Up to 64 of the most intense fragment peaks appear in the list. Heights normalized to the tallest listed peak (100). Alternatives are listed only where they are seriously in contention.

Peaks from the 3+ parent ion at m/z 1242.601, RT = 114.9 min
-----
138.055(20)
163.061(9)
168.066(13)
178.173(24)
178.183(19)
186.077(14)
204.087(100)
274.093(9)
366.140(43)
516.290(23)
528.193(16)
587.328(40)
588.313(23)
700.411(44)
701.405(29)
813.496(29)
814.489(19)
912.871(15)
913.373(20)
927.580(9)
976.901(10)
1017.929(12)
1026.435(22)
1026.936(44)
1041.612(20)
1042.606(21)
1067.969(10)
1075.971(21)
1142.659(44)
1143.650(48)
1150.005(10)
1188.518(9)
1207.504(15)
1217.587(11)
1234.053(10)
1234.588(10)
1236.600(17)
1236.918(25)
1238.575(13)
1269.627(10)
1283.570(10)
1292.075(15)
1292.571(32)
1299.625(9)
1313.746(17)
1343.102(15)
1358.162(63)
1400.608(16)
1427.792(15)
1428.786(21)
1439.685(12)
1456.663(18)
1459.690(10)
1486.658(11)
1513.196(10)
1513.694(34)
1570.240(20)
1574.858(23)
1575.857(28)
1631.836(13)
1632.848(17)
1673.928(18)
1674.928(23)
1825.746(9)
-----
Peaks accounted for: 516.290 (y4), 587.328 (y5), 700.411 (y6), 813.496 (y7), 913.373 (b15++), 1017.929 (b17-H2O++), 1026.936 (b17++), 1041.612 (y9), 1042.606 (y9 iso1), 1067.969 (b18-NH3++), 1142.659 (y10), 1150.005 (b19++), 1207.504 (b20++), 1234.053 (b21-H2O++), 1236.600 (precursor-H2O+++), 1236.918 (precursor-NH3+++), 1283.570 (b22-H2O++), 1292.571 (b22++), 1343.102 (b23++), 1400.608 (b24++), 1427.792 (y13), 1428.786 (y13 iso1), 1513.694 (b26++), 1570.240 (b27++), 1574.858 (y14), 1575.857 (y14 iso1), 1673.928 (y15), 1674.928 (y15 iso1), 1825.746 (b15)
Peptide: EIYC(cam)HMTC(cam)ATDTN(deam)NIQVVFDAVTDIIIANNLR (very weak, 25%); or EIYC(cam)HMTC(cam)ATDTNN(deam)IQVVFDAVTDIIIANNLR (very weak, 15%)
Too few site-determining ions to place the modification firmly.
Observed mass: 3724.781 Da

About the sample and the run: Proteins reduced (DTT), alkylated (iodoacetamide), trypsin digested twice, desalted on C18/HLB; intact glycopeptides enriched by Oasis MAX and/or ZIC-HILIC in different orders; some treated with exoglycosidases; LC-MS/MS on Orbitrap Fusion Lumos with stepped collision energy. Recorded for this sample: organism: Mus musculus; material: brain; treatment: untreated; extract: MAX glycopeptide enrichment. The digest was prepared with trypsin. Instrument: Orbitrap Fusion Lumos; fragmentation: HCD.